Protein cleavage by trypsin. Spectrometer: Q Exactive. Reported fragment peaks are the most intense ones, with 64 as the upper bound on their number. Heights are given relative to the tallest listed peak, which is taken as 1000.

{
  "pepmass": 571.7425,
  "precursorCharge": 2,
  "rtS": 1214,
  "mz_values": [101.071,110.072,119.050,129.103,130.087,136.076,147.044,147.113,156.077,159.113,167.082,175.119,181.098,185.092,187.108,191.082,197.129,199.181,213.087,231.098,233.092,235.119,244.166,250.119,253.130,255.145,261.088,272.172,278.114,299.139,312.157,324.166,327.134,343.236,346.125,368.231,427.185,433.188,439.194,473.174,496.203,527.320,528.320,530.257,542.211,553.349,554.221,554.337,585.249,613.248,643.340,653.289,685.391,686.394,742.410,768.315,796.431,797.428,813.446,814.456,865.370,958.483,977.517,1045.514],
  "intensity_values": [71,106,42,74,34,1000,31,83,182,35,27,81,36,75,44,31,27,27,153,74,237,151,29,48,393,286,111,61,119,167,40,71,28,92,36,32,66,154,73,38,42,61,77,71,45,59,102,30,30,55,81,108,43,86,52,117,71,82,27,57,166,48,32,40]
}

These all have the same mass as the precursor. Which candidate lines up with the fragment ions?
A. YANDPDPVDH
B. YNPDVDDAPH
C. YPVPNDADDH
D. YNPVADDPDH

B, namely YNPDVDDAPH. b and y ions that find a matching peak: 1 for A, 10 for B, 1 for C and 5 for D.

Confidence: secure
Fragment assignments: 110.072 H immonium, 136.076 Y immonium, 156.077 y1, 185.092 PD-CO internal, 213.087 PD internal, 235.119 y2-H2O, 250.119 a2, 253.130 y2, 261.088 b2-NH3, 278.114 b2, 312.157 PDV internal, 324.166 y3, 427.185 PDVD internal, 433.188 y8++, 439.194 y4, 542.211 PDVDD internal, 554.221 y5, 613.248 PDVDDA internal, 653.289 y6, 768.315 y7, 865.370 y8